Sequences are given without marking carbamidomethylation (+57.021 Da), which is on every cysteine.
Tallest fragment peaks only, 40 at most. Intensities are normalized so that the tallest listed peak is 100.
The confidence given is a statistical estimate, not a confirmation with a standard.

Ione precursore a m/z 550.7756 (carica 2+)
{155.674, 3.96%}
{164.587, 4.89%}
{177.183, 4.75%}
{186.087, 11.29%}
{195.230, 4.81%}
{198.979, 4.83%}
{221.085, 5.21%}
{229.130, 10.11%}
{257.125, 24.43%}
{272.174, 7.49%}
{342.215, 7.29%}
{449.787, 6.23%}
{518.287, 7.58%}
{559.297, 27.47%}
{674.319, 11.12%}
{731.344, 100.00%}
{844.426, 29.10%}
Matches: {"AGGALGDGGAAGAR": 0.90}
Modifications: none | Chemical formula: C43H73N17O17 | Share of listed intensity explained: 79% | Bond coverage: 5 of 13 | Organism: Trichoplusia ni | Measured neutral mass: 1099.537 Da
Interpreted peaks: b3 = 186.087, y2-17 = 229.130, b4 = 257.125, y7 = 559.297, y8 = 674.319, y9 = 731.344, y10 = 844.426

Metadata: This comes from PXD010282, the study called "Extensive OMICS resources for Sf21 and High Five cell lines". Species in the dataset: Spodoptera frugiperda and Trichoplusia ni. Sample conditions: strain: High Five; material: cells; extract: tryptic peptides, high pH reversed-phase prefractionated; method: MaxQuant Andromeda peak list, HCD FTMS. The proteins had been digested by trypsin. Fragment m/z values are singly charged equivalents where a charge could be assigned, and as recorded otherwise.